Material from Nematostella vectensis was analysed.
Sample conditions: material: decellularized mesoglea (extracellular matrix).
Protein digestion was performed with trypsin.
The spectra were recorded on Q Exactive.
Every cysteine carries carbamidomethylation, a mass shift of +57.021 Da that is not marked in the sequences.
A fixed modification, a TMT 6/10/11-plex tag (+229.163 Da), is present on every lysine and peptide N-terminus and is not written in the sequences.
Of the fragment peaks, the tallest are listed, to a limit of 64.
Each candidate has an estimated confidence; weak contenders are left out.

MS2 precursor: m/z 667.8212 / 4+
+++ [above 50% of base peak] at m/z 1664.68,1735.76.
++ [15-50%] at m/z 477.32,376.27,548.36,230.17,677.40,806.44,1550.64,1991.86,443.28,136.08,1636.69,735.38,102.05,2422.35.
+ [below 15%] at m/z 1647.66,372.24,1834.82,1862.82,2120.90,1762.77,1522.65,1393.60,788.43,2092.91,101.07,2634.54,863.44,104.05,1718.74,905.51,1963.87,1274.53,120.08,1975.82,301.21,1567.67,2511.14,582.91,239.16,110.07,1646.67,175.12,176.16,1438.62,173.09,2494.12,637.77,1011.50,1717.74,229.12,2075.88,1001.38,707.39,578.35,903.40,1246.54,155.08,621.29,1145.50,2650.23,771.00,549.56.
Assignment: AAAYEQMNQFENVVEEATK with a calcium ion in place of two protons (+37.947 Da) (unlocalised) (0.90)
Protein: Mitochondrial import receptor subunit TOM70 (NEMVEDRAFT_v1g234457, A7RTM1)
Location: 125-143
Taxon: Nematostella vectensis
Precursor neutral mass: 2667.256 Da
Peaks accounted for:
376.27  y1
477.32  y2
239.16  y2^2+
548.36  y3
677.40  y4
806.44  y5
905.51  y6
903.40  y13^2+
301.21  b1
372.24  b2
443.28  b3
735.38  b5
863.44  b6
1550.64  b11
1664.68  b12
1862.82  b14
1991.86  b15
2120.90  b16
788.43  y5-H2O
1646.67  b12-H2O
1647.66  b12-NH3
707.39  a5
1522.65  a11
1636.69  a12
1834.82  a14
1963.87  a15
2092.91  a16
155.08  int(AT-H2O)
173.09  int(AT)
229.12  int(VE)
101.07  Imm-Q
102.05  Imm-E
104.05  Imm-M
120.08  Imm-F
136.08  Imm-Y
230.17  cleaved tag